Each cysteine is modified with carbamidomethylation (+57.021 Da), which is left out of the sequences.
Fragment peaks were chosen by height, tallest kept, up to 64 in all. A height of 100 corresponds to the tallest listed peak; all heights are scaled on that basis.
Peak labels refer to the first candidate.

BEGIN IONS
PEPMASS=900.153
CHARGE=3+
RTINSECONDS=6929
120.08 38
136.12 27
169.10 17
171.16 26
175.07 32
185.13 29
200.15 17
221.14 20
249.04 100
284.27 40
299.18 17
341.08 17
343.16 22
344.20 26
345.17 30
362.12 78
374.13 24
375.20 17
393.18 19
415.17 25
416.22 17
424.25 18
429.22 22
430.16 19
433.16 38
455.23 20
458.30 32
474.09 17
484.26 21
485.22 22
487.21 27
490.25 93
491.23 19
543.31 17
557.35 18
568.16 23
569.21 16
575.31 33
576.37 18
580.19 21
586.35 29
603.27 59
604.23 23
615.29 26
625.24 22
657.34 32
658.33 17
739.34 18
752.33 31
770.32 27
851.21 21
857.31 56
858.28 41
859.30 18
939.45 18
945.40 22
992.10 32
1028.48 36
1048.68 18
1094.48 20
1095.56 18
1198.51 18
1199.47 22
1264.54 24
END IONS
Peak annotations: y1 +R (175.07); y3 +AQ (374.13); y4 +L (487.21); y5 +Q (615.29); y6 +H (752.33); y9 +NEV (1094.48); y11 +AV (1264.54); y18 2+ (992.10); y19 2+ +I (1048.68); b2 +[Gln->pyro-Glu]-QH (249.04); b3 +L (362.12); b4 +A (433.16); b5 +G (490.25); b6 +L (603.27); b10 (945.40); b23 2+ (1198.51); y17-H2O 2+ (939.45); b3-H2O (344.20); b3-NH3 (345.17); b4-H2O (415.17); a2 (221.14); a6 (575.31); Imm-Y (136.12); b5 iso1 (491.23)
Best match: [Gln->pyro-Glu]-QHLAGLISAAYVNIAVNEVHQLAQR (firm)
Mods: cyclisation to pyroglutamate on the N-terminus | Elemental formula: C120H192N36O35 | Explained intensity: 47% | Protein's organism: Salmonella phage | Measured neutral mass: 2697.437 Da | Residues whose order the peaks leave open: Q1-H2, S8-A10, Y11-I14, A15-V16, N17-V19

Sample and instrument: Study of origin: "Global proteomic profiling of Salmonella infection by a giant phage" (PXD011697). Biological source: Salmonella phage SPN3US. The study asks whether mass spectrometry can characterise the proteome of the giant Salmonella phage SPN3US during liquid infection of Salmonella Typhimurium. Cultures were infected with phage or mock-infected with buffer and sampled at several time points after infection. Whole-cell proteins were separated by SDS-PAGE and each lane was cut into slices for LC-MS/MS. Recorded for this sample: material: cells; medium: M9CA medium with glucose. Digested with trypsin. MS instrument: Orbitrap Fusion Lumos. Expect fragment mass errors of up to 0.5 m/z.